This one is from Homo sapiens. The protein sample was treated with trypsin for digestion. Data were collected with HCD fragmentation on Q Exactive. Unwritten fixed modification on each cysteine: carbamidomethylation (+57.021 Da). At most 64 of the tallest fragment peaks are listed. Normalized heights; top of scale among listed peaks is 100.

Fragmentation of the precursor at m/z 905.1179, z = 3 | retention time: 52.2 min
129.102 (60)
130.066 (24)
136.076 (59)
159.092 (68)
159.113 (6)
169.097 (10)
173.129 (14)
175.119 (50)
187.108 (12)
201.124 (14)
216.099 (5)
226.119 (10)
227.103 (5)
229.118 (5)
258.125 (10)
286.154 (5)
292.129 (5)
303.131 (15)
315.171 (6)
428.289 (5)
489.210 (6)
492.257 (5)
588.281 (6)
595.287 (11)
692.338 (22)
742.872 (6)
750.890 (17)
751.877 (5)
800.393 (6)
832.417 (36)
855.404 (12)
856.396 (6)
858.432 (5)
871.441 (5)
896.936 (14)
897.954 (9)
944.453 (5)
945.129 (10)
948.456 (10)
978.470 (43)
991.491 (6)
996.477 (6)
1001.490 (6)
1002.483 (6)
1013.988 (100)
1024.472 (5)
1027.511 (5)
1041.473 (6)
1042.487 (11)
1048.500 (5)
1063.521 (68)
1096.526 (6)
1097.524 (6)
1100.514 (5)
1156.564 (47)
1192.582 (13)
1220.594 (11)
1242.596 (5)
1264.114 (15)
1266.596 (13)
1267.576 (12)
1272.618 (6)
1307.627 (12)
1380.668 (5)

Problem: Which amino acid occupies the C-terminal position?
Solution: R, that is, arginine.

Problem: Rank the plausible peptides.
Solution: VSSGAWVAYQ[+0.9840]YPGYRGYQYVLER (99%)

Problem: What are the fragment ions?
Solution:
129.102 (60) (?)
130.066 (24) (?)
136.076 (59) (immonium Y)
159.092 (68) (immonium W)
159.113 (6) (a2)
169.097 (10) (b2-H2O)
173.129 (14) (?)
175.119 (50) (y1)
187.108 (12) (b2)
201.124 (14) (?)
216.099 (5) (int(SGA))
226.119 (10) (?)
227.103 (5) (?)
229.118 (5) (?)
258.125 (10) (int(AW))
286.154 (5) (y2-H2O)
292.129 (5) (int(YQ))
303.131 (15) (int(SSGA))
315.171 (6) (?)
428.289 (5) (?)
489.210 (6) (?)
492.257 (5) (?)
588.281 (6) (b6)
595.287 (11) (?)
692.338 (22) (?)
742.872 (6) (?)
750.890 (17) (y12(2+))
751.877 (5) (?)
800.393 (6) (?)
832.417 (36) (y13(2+))
855.404 (12) (?)
856.396 (6) (?)
858.432 (5) (?)
871.441 (5) (?)
896.936 (14) (y14(2+))
897.954 (9) (?)
944.453 (5) (?)
945.129 (10) (?)
948.456 (10) (?)
978.470 (43) (y15(2+))
991.491 (6) (?)
996.477 (6) (?)
1001.490 (6) (?)
1002.483 (6) (?)
1013.988 (100) (y16(2+))
1024.472 (5) (?)
1027.511 (5) (y8)
1041.473 (6) (?)
1042.487 (11) (?)
1048.500 (5) (?)
1063.521 (68) (y17(2+))
1096.526 (6) (?)
1097.524 (6) (?)
1100.514 (5) (?)
1156.564 (47) (y18(2+))
1192.582 (13) (?)
1220.594 (11) (y20(2+))
1242.596 (5) (?)
1264.114 (15) (y21(2+))
1266.596 (13) (?)
1267.576 (12) (?)
1272.618 (6) (?)
1307.627 (12) (y22(2+))
1380.668 (5) (?)